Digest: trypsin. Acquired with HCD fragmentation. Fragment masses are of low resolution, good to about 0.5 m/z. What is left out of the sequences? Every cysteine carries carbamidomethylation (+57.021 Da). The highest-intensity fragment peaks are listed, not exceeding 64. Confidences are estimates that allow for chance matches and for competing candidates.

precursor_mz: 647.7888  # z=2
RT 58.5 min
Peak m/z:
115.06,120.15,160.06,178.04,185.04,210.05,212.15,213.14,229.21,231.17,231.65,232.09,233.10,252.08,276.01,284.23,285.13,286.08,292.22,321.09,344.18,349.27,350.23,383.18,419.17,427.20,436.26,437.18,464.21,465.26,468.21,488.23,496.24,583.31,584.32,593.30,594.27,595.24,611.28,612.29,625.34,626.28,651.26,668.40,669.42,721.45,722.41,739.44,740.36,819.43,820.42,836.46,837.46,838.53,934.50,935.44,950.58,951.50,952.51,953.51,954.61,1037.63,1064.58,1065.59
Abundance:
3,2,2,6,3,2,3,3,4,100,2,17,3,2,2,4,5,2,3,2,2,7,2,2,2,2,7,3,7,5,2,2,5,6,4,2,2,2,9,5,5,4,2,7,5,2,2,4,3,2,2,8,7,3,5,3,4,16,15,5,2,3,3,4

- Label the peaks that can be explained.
  231.17: y2 +PD
464.21: b4
611.28: b5 +F
668.40: b6 +G
836.46: b8 +PA
951.50: b9 +D
950.58: y9-18
1065.59: y10-17
593.30: b5-18
594.27: b5-17
651.26: b6-17
819.43: b8-17
934.50: b9-17
436.26: a4
583.31: a5
120.15: immonium F
612.29: b5 iso1
935.44: b9-17 iso1

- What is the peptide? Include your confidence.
  1. DPNHFGPADLPD | 0.98